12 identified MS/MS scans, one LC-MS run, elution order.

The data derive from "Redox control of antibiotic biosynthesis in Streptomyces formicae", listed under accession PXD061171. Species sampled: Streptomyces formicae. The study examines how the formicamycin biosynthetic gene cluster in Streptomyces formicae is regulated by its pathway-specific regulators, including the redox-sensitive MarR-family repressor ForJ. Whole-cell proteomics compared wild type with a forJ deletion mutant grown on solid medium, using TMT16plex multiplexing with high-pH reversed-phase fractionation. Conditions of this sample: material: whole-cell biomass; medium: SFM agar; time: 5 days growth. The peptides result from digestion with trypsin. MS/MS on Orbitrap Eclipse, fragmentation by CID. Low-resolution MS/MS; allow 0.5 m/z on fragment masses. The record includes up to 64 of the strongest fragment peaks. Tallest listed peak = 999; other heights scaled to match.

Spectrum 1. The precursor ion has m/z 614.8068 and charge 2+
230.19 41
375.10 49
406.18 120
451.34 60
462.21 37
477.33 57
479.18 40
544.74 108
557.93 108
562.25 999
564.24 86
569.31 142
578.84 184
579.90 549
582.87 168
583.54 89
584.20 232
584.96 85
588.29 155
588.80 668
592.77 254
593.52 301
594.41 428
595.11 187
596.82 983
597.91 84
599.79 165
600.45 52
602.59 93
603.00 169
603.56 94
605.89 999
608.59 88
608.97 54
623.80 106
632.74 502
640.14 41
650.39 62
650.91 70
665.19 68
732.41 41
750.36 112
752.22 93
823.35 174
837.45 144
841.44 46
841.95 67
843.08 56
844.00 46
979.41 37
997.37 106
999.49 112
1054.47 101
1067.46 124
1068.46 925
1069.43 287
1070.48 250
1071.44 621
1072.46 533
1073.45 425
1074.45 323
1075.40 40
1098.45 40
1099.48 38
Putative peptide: (+304.21)-TASWSC(+57.02)GR (0.90)
Cleavages seen: 7 of 7 | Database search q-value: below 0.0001 | Protein's organism: Streptomyces formicae
Matched peaks:
  375.10 y3-NH3
  406.18 b1
  462.21 y4-NH3
  477.33 b2
  479.18 y4
  564.24 b3
  605.89 prec-H2O++
  665.19 y5
  732.41 b4-H2O
  750.36 b4
  752.22 y6
  823.35 y7
  837.45 b5
  979.41 b6-H2O
  997.37 b6
  1054.47 b7

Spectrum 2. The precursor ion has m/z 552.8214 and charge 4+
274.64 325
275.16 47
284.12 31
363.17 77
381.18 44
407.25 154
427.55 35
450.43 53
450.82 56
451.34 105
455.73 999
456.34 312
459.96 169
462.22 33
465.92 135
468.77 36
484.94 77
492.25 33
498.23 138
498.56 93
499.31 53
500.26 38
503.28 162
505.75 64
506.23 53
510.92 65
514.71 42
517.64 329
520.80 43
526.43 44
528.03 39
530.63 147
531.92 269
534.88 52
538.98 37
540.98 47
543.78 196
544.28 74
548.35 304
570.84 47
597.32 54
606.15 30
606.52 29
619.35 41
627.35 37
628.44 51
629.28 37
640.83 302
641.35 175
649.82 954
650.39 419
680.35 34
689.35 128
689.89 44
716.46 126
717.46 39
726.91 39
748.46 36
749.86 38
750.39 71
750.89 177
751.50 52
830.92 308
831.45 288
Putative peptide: (+304.21)-IAEAHAAATASPPPAPK(+304.21) (0.99)
Cleavages seen: 8 of 16 | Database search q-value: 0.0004 | Protein's organism: Streptomyces formicae
Matched peaks:
  274.64 y2++
  407.25 y5++
  451.34 y1
  455.73 y6++
  534.88 y8++
  548.35 y2
  619.35 y3
  640.83 b11-H2O++
  649.82 b11++
  689.35 b4
  716.46 y4
  717.46 y4 isotope
  830.92 b15++

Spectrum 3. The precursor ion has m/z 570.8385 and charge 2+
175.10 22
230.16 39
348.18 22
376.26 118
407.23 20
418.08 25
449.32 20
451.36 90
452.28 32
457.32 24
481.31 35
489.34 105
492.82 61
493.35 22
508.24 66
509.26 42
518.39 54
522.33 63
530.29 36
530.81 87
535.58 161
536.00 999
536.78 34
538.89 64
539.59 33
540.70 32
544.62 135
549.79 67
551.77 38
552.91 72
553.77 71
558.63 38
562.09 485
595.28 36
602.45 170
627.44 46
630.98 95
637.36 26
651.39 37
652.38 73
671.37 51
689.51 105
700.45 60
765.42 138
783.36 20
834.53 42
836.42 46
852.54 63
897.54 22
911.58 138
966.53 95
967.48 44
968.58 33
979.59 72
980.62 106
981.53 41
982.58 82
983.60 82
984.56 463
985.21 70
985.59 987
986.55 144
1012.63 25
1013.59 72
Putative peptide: (+304.21)-AILSYNR (0.99)
Cleavages seen: 6 of 6 | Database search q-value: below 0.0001 | Protein's organism: Streptomyces formicae
Matched peaks:
  175.10 y1
  348.18 a1
  376.26 b1
  452.28 y3
  489.34 b2
  522.33 y4-NH3
  562.09 prec-H2O++
  602.45 b3
  652.38 y5
  671.37 b4-H2O
  689.51 b4
  765.42 y6
  834.53 b5-H2O
  852.54 b5
  966.53 b6
  967.48 b6 isotope

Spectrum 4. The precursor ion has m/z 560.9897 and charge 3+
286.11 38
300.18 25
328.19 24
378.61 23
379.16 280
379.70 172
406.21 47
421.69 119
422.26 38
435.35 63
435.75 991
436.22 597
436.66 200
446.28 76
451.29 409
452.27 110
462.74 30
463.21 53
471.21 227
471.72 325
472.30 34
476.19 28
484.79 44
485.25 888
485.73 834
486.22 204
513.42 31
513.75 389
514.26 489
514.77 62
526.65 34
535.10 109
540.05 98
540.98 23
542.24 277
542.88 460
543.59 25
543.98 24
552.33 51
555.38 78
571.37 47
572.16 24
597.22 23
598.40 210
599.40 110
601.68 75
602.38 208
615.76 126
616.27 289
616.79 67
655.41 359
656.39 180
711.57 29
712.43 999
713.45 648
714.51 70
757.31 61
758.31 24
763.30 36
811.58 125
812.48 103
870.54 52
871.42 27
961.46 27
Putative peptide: (+304.21)-EHGELVGGFK(+304.21) (0.99)
Cleavages seen: 7 of 9 | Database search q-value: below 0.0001 | Protein's organism: Streptomyces formicae
Matched peaks:
  328.19 y3++
  379.16 b4++
  435.75 b5++
  451.29 y1
  452.27 y1 isotope
  462.74 y6++
  485.25 b6++
  514.26 b7++
  542.24 b8++
  571.37 b2
  598.40 y2
  599.40 y2 isotope
  655.41 y3
  656.39 y3 isotope
  712.43 y4
  757.31 b4
  758.31 b4 isotope
  811.58 y5
  870.54 b5
  871.42 b5 isotope

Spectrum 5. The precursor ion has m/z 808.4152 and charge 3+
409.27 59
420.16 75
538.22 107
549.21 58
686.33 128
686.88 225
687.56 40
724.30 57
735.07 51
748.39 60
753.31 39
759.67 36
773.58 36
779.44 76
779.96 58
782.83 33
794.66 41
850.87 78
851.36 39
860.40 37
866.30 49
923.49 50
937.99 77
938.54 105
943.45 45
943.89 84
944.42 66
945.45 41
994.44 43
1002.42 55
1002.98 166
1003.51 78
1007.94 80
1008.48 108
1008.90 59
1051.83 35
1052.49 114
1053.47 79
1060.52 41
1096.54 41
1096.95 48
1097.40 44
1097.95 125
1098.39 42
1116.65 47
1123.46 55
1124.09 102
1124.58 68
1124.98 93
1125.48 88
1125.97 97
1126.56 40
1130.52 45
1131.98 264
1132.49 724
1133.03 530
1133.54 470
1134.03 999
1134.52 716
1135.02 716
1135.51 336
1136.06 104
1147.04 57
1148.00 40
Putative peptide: (+304.21)-DEFGLGEGGTK(+304.21)GEESFR (0.90)
Cleavages seen: 10 of 16 | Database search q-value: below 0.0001 | Protein's organism: Streptomyces formicae
Matched peaks:
  409.27 y3
  538.22 y4
  549.21 b2
  686.33 y10++
  724.30 y6
  753.31 b4
  779.44 y12++
  923.49 b6
  937.99 y15++
  943.89 b13++
  1002.98 y16++
  1008.48 b14++
  1052.49 b7
  1053.47 b7 isotope
  1125.48 b16++

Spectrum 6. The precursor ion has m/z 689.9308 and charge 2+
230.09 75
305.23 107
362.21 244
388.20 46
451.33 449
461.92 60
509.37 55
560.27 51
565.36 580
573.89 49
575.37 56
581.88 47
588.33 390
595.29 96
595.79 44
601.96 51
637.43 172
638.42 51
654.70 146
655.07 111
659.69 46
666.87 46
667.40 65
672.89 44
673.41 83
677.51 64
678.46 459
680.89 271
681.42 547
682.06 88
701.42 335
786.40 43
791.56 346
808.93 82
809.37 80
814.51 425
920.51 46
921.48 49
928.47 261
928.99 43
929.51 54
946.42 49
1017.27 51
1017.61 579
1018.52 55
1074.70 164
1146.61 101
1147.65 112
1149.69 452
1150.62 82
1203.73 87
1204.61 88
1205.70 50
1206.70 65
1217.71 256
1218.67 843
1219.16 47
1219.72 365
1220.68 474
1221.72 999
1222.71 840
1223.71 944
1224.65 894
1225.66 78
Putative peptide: (+304.21)-GPELLNK(+304.21) (0.99)
Cleavages seen: 6 of 6 | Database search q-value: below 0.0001 | Protein's organism: Streptomyces formicae
Matched peaks:
  362.21 b1
  451.33 y1
  509.37 y6++
  560.27 a3
  565.36 y2
  588.33 b3
  673.41 a4
  678.46 y3
  681.42 prec-H2O++
  701.42 b4
  791.56 y4
  814.51 b5
  920.51 y5
  928.47 b6
  1017.61 y6
  1018.52 y6 isotope

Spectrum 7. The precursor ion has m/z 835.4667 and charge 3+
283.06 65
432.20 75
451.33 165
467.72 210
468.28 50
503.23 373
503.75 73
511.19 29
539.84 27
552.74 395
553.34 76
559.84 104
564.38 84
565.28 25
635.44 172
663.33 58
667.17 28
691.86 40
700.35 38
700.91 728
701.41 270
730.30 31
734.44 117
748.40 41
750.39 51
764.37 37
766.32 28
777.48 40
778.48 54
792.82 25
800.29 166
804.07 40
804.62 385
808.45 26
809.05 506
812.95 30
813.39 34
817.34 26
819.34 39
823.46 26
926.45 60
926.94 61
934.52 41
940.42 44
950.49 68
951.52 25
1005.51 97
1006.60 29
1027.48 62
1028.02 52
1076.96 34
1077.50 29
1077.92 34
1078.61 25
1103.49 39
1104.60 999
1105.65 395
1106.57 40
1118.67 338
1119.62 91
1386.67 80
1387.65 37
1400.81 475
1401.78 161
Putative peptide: (+304.21)-ETAGAEAAVPGQPGETVAIK(+304.21) (0.99)
Cleavages seen: 8 of 19 | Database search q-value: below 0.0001
Matched peaks:
  451.33 y1
  467.72 b7++
  503.23 b8++
  552.74 b9++
  559.84 y8++
  564.38 y2
  565.28 y2 isotope
  635.44 y3
  663.33 b4
  700.91 y11++
  734.44 b5 or y4
  750.39 y12++
  926.45 b17-H2O++
  934.52 b7
  1005.51 b8
  1006.60 b8 isotope
  1104.60 b9
  1105.65 b9 isotope
  1118.67 y8
  1119.62 y8 isotope
  1386.67 b12
  1387.65 b12 isotope
  1400.81 y11
  1401.78 y11 isotope

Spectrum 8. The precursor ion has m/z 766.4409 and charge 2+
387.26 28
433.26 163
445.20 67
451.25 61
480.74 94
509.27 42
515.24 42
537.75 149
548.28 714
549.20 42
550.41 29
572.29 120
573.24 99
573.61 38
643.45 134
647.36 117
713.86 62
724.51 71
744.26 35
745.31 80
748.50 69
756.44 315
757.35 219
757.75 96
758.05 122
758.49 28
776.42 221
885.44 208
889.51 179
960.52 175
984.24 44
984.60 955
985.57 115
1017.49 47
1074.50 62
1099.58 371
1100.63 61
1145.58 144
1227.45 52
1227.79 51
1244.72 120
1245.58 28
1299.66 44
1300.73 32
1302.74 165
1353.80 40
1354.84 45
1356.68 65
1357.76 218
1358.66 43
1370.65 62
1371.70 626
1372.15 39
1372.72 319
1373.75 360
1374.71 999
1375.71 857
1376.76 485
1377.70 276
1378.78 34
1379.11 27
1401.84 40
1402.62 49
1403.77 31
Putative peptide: (+304.21)-QDVELAGGAVLR (0.99)
Cleavages seen: 11 of 11 | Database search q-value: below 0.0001 | Protein's organism: Streptomyces formicae
Matched peaks:
  387.26 y3
  433.26 b1
  515.24 y5
  548.28 b2
  549.20 b2 isotope
  572.29 y6
  643.45 y7
  647.36 b3
  748.50 a4
  756.44 y8
  757.75 prec-H2O++
  776.42 b4
  885.44 y9
  889.51 b5
  960.52 b6
  984.60 y10
  985.57 y10 isotope
  1017.49 b7
  1074.50 b8
  1099.58 y11
  1100.63 y11 isotope
  1145.58 b9
  1227.79 b10-NH3
  1244.72 b10
  1245.58 b10 isotope
  1357.76 b11
  1358.66 b11 isotope

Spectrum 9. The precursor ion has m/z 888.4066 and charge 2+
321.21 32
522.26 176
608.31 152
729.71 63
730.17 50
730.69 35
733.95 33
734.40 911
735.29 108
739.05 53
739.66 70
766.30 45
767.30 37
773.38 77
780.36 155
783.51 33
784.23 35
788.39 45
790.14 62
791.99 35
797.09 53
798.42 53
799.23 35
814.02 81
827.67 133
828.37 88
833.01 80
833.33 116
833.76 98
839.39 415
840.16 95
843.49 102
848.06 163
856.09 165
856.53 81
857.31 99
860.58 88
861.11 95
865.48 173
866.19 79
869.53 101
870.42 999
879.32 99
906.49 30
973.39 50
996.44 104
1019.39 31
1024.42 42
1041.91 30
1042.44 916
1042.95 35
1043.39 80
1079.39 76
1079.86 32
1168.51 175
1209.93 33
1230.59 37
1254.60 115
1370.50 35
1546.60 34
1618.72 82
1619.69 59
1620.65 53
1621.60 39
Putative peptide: (+304.21)-TSDGDFDPDEFAR (0.90)
Cleavages seen: 5 of 12 | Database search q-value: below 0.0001 | Protein's organism: Streptomyces formicae
Matched peaks:
  522.26 y4
  608.31 b3
  734.40 y6
  735.29 y6 isotope
  780.36 b5
  879.32 prec-H2O++
  996.44 y8
  1024.42 b7-H2O
  1042.44 b7
  1168.51 y10
  1254.60 b9
  1370.50 y12

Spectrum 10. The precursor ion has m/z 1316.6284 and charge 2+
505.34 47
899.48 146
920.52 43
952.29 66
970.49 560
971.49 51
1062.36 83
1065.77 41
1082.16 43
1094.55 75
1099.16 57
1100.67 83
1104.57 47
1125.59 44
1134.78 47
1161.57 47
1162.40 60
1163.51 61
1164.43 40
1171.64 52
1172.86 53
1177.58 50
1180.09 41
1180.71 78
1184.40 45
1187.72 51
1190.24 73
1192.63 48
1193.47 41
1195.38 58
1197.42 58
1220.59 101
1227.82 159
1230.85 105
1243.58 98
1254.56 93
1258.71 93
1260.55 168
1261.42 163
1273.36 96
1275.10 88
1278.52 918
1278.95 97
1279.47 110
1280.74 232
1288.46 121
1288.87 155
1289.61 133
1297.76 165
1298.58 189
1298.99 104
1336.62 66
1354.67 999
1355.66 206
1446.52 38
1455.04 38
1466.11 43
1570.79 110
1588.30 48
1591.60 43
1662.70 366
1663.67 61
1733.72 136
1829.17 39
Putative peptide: (+304.21)-AEEQGENTDPATDAPGLEAAWR (0.90)
Cleavages seen: 7 of 21 | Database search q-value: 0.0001 | Protein's organism: Streptomyces formicae
Matched peaks:
  505.34 b2
  899.48 y8
  920.52 a6
  970.49 y9
  971.49 y9 isotope
  1062.36 b7
  1163.51 b8
  1164.43 b8 isotope
  1260.55 b9-H2O
  1261.42 b9-H2O isotope
  1278.52 b9
  1336.62 y13-H2O
  1354.67 y13
  1355.66 y13 isotope
  1446.52 b11
  1570.79 y15
  1662.70 b13
  1663.67 b13 isotope
  1733.72 b14

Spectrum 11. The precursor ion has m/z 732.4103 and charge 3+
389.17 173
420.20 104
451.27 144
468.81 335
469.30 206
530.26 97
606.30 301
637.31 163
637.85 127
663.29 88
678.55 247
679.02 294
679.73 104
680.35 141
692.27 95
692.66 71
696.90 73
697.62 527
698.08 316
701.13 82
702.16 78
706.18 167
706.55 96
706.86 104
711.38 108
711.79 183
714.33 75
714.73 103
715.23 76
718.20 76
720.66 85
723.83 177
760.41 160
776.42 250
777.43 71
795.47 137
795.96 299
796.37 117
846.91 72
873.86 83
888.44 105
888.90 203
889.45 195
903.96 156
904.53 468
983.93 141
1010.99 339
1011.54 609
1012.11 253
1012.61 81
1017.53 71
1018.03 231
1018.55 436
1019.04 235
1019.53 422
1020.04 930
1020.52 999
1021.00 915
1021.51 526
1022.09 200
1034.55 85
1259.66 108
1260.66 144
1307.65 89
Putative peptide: (+304.21)-DADGIIIAADK(+304.21)DVDR (0.90)
Cleavages seen: 9 of 14 | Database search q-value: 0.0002 | Protein's organism: Streptomyces formicae
Matched peaks:
  389.17 y3
  420.20 b1
  468.81 y5++
  606.30 b3
  663.29 b4
  776.42 b5
  777.43 b5 isotope
  795.96 y12++
  846.91 b11++
  888.90 y14++
  889.45 b6
  903.96 b12++
  1011.54 b14++
  1034.55 y6-NH3
  1259.66 b10

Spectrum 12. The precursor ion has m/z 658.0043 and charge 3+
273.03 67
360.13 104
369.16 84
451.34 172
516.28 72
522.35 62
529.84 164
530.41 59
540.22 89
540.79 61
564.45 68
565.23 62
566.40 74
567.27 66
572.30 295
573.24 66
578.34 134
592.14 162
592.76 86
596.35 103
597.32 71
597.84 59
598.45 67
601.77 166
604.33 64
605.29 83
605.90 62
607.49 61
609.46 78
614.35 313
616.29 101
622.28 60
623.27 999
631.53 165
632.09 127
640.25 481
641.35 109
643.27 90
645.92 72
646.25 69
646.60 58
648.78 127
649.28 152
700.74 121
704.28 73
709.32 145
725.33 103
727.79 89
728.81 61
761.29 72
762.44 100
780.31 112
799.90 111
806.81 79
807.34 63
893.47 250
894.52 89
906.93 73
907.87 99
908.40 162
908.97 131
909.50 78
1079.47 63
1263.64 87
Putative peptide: (+304.21)-SADFPAWLAHPDGAGR (0.99)
Cleavages seen: 6 of 15 | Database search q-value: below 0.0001 | Protein's organism: Streptomyces formicae
Matched peaks:
  360.13 y4
  572.30 y6
  573.24 y6 isotope
  578.34 b3
  623.27 b9-H2O++
  700.74 b10++
  709.32 y7
  725.33 b4
  780.31 y8
  806.81 b12++
  893.47 y9 or b6
  1263.64 b9